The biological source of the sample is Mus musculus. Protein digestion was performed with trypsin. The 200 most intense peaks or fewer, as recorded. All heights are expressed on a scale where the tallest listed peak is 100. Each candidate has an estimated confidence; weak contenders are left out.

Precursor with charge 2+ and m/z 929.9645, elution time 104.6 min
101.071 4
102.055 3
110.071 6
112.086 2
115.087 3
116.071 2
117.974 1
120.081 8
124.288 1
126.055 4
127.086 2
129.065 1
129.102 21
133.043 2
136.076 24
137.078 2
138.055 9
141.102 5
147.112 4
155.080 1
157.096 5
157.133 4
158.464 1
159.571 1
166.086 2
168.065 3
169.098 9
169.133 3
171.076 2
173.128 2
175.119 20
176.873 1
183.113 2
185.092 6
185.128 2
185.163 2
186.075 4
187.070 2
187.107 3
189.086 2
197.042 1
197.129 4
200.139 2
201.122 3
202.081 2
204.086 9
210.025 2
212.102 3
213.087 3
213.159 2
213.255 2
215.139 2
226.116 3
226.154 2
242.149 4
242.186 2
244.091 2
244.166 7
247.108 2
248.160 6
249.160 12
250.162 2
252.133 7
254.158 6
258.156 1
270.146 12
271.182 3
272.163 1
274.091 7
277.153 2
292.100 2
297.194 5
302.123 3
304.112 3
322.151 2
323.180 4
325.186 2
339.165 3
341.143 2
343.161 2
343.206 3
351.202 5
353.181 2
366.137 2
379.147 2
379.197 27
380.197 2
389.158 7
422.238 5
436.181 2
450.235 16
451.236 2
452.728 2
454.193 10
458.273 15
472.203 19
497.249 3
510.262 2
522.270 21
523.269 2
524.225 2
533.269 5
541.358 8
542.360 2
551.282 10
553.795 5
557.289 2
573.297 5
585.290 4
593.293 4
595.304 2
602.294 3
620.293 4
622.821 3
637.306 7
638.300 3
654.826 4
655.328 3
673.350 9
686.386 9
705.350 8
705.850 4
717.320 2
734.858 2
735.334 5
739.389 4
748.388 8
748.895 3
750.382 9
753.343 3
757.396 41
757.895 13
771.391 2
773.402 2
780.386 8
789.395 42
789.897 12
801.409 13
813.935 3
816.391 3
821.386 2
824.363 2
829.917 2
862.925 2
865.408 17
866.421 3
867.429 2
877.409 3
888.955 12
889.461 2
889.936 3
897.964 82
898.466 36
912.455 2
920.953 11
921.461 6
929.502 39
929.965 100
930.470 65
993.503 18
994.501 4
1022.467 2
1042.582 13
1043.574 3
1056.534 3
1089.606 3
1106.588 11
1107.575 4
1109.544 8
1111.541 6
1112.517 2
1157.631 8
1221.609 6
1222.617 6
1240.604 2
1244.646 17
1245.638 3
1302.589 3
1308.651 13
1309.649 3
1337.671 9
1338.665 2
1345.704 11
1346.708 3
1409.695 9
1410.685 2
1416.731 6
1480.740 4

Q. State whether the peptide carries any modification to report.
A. Yes, it bears cyclisation to pyroglutamate on the N-terminus and oxidation on M16.

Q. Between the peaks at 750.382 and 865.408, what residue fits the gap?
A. The interval measures 115.026 and matches aspartate (D), residue mass 115.027.

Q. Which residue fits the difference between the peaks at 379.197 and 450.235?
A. Delta = 71.038; match: alanine (A) (residue mass 71.037).

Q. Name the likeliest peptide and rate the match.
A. (-17.03)-QGLPATSDIKDIDSLM(+15.99)R, almost certain, 99%

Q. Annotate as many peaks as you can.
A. 175.119 is y1 | 322.151 is y2 | 522.270 is y4 | 750.382 is y6 | 865.408 is y7 | 993.503 is y8 | 1106.588 is y9 | 553.795 is y9²⁺ | 1221.609 is y10 | 1308.651 is y11 | 654.826 is y11²⁺ | 1409.695 is y12 | 705.350 is y12²⁺ | 1480.740 is y13 | 789.395 is y14²⁺ | 379.197 is b4 | 450.235 is b5 | 551.282 is b6 | 753.343 is b8 | 1109.544 is b11 | 258.156 is y2-CH4SO | 458.273 is y4-CH4SO | 573.297 is y5-CH4SO | 686.386 is y6-CH4SO | 801.409 is y7-CH4SO | 929.502 is y8-CH4SO | 1042.582 is y9-CH4SO | 1244.646 is y11-CH4SO | 1345.704 is y12-CH4SO | 673.350 is y12-CH4SO²⁺ | 1416.731 is y13-CH4SO | 757.396 is y14-CH4SO²⁺ | 780.386 is y14-H2O²⁺ | 533.269 is b6-H2O | 735.334 is b8-H2O | 351.202 is a4 | 422.238 is a5 | 897.964 is p-CH4SO²⁺ | 920.953 is p-H2O²⁺ | 929.965 is p²⁺ | 252.133 is internal PAT-H2O | 270.146 is internal PAT | 304.112 is internal TSD | 472.203 is internal PATSD | 585.290 is internal PATSDI | 101.071 is Imm-Q | 112.086 is Imm-R-NH3 | 380.197 is b4 M+1 | 451.236 is b5 M+1 | 523.269 is y4 M+1 | 655.328 is y11²⁺ M+1 | 705.850 is y12²⁺ M+1 | 757.895 is y14-CH4SO²⁺ M+1 | 789.897 is y14²⁺ M+1 | 898.466 is p-CH4SO²⁺ M+1 | 921.461 is p-H2O²⁺ M+1 | 930.470 is p²⁺ M+1 | 994.501 is y8 M+1 | 1222.617 is y10 M+1 | 1309.649 is y11 M+1 | 1346.708 is y12-CH4SO M+1